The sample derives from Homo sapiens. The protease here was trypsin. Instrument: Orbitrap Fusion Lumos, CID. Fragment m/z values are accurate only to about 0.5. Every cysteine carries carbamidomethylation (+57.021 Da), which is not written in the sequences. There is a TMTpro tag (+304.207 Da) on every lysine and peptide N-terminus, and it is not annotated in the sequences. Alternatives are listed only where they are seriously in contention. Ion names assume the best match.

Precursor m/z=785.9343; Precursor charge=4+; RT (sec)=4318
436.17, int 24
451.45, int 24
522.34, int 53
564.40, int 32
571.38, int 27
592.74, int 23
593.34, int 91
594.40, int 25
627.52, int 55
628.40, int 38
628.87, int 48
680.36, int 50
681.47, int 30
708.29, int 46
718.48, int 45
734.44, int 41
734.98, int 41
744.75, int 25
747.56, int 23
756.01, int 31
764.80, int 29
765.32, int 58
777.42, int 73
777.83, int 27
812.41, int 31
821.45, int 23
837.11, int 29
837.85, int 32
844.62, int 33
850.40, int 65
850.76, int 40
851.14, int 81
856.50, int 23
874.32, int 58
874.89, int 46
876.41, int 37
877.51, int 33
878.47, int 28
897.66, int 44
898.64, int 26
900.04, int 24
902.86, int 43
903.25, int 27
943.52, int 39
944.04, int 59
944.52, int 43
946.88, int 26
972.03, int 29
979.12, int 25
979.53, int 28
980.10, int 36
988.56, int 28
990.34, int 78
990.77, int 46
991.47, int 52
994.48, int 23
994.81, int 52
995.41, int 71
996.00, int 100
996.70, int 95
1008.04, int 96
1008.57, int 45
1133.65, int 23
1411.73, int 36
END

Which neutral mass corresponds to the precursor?
The neutral mass is 3139.708 Da, from (m/z − 1.00728) × 4.

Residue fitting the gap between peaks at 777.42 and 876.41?
It works out to 98.99, which fits valine (V) (residue mass 99.07).

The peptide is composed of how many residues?
21 residues.

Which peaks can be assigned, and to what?
b_1+ = 436.17; y_1+ = 451.45; y_2+ = 522.34; b_7++ = 564.40; b_8++ = 592.74; y_3+ = 593.34; y_3+ 13C = 594.40; b_3+ = 680.36; b_3+ 13C = 681.47; y_4+ = 708.29; y_16+++ = 756.01; b_4+ = 777.42; y_18+++ = 821.45; b_13++ = 837.85; b_18+++ = 850.40; y_10++ = 856.50; b_5+ = 876.41; y_11++ = 900.04; y_12++ = 944.04; b_15++ = 944.52; y_13++ = 979.53; y_14++ = 1008.04

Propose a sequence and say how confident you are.
MPFPVNHGASSEDTLLKDAAK, 99%

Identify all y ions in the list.
y1, y2, y3, y4, y10, y11, y12, y13, y14, y16 and y18.

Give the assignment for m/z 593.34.
m/z: 593.34 | Ion: y_3+ | Description: the last 3 residues (AAK), charge 1+